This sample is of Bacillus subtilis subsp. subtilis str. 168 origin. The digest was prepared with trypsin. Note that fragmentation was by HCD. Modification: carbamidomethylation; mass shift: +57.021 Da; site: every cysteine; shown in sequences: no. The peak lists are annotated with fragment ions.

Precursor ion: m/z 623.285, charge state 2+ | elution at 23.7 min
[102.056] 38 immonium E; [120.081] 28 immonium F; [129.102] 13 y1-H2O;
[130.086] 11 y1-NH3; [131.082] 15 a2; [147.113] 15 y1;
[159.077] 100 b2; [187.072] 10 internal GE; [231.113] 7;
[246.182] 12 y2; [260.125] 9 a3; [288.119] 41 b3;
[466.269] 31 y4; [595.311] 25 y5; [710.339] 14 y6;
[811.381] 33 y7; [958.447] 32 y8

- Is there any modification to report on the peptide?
  None to report.

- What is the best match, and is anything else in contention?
  TGEFTDEGYVK [very strong, 99%]

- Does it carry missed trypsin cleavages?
  Zero missed sites.